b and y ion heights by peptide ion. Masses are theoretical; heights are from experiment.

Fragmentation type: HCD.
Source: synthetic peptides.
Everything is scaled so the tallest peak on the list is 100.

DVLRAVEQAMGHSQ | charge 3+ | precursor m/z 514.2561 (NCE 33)
(147.076,43) <y1>|(215.103,58) <b2>|(234.108,25) <y2>|(242.648,6) <b4^2+>|(278.166,11) <b5^2+>|(280.118,13) <y5^2+>|
(315.637,6) <y6^2+>|(327.700,6) <b6^2+>|(328.187,4) <b3>|(371.167,38) <y3>|(379.666,2) <y7^2+>|(392.222,14) <b7^2+>|
(428.189,78) <y4>|(456.251,13) <b8^2+>|(484.288,19) <b4>|(491.769,7) <b9^2+>|(555.325,49) <b5>|(559.229,83) <y5>|
(607.291,11) <y11^2+>|(630.266,75) <y6>|(654.393,78) <b6>|(663.833,74) <y12^2+>|(758.325,9) <y7>|(783.436,100) <b7>|
(887.368,6) <y8>|(911.495,27) <b8>|(982.532,13) <b9>

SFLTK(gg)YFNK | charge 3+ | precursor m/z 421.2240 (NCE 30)
(147.113,35) <y1>|(235.108,86) <b2>|(261.156,62) <y2>|(348.192,8) <b3>|(407.216,7) <y5^2+>|(408.224,50) <y3>|
(449.239,8) <b4>|(457.740,35) <y6^2+>|(514.282,9) <y7^2+>|(571.287,100) <y4>|(813.425,40) <y5>|(914.473,43) <y6>

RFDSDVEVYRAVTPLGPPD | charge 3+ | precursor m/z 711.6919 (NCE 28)
(231.098,16) <y2>|(328.150,60) <y3>|(385.172,18) <y4>|(419.204,2) <b3>|(595.309,10) <y6>|(621.263,3) <b5>|
(634.307,3) <b10^2+>|(669.826,2) <b11^2+>|(696.356,6) <y7>|(719.360,16) <b12^2+>|(769.884,27) <b13^2+>|(849.374,1) <b7>|
(874.952,37) <b15^2+>|(903.463,100) <b16^2+>|(951.989,3) <b17^2+>

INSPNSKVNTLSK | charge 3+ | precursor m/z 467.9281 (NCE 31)
(147.113,22) <y1>|(228.134,31) <b2>|(234.145,29) <y2>|(315.166,14) <b3>|(347.229,8) <y3>|(371.198,3) <b7^2+>|
(448.277,15) <y4>|(495.783,6) <y9^2+>|(544.309,100) <y10^2+>|(562.320,37) <y5>|(587.825,41) <y11^2+>|(644.846,13) <y12^2+>|
(661.388,37) <y6>|(741.389,5) <b7>|(990.558,12) <y9>|(1087.611,10) <y10>

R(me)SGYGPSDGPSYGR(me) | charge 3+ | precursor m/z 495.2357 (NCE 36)
(158.092,1) <b3^2+>|(189.135,9) <y1>|(246.156,11) <y2>|(268.135,1) <b5^2+>|(297.156,18) <y5^2+>|(315.178,9) <b3>|
(316.661,1) <b6^2+>|(409.219,17) <y3>|(478.241,23) <b4>|(496.251,41) <y4>|(535.262,100) <b5>|(593.304,35) <y5>|
(632.315,3) <b6>|(650.326,33) <y6>|(719.347,7) <b7>|(765.353,12) <y7>|(834.374,28) <b8>|(852.385,12) <y8>|
(891.396,8) <b9>

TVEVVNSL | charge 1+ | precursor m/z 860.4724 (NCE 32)
(201.123,11) <b2>|(219.134,12) <y2>|(330.166,100) <b3>|(333.177,8) <y3>|(429.234,76) <b4>|(432.245,6) <y4>|
(528.303,12) <b5>

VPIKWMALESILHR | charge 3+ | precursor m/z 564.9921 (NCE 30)
(156.593,3) <y2^2+>|(175.119,32) <y1>|(197.128,24) <b2>|(213.135,5) <y3^2+>|(269.677,3) <y4^2+>|(310.213,6) <b3>|
(312.178,35) <y2>|(313.193,14) <y5^2+>|(377.714,16) <y6^2+>|(378.217,5) <b6^2+>|(413.736,8) <b7^2+>|(425.262,75) <y3>|
(434.256,17) <y7^2+>|(438.307,3) <b4>|(469.775,5) <y8^2+>|(470.278,10) <b8^2+>|(534.799,3) <b9^2+>|(535.295,5) <y9^2+>|
(538.346,36) <y4>|(578.315,5) <b10^2+>|(625.378,100) <y5>|(628.334,17) <y10^2+>|(691.399,6) <b12^2+>|(692.382,51) <y11^2+>|
(748.924,27) <y12^2+>|(754.421,89) <y6>|(755.427,36) <b6>|(797.450,43) <y13^2+>|(826.464,30) <b7>|(867.505,29) <y7>|
(938.542,21) <y8>|(939.548,24) <b8>|(1069.582,16) <y9>|(1155.623,6) <b10>|(1255.662,14) <y10>

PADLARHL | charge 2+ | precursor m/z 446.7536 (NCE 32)
(132.102,3) <y1>|(169.097,23) <b2>|(269.161,12) <y2>|(284.124,35) <b3>|(305.195,2) <y5^2+>|(312.677,2) <b6^2+>|
(362.709,2) <y6^2+>|(381.206,4) <b7^2+>|(397.208,3) <b4>|(398.227,8) <y7^2+>|(425.262,5) <y3>|(496.299,28) <y4>|
(609.383,52) <y5>|(624.346,7) <b6>|(724.410,84) <y6>|(761.405,4) <b7>|(795.447,100) <y7>

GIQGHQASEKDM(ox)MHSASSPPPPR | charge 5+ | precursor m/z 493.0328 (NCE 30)
(171.113,13) <b2>|(175.119,23) <y1>|(233.642,9) <y4^2+>|(272.172,24) <y2>|(282.169,15) <y5^2+>|(299.171,5) <b3>|
(369.224,100) <y3>|(466.277,82) <y4>|(493.252,29) <b5>|(522.898,5) <b14^3+>|(551.908,13) <b15^3+>|(563.330,10) <y5>|
(575.587,14) <b16^3+>|(604.598,12) <b17^3+>|(633.609,11) <b18^3+>|(783.843,7) <b14^2+>|(906.394,2) <b17^2+>|(908.422,2) <b9>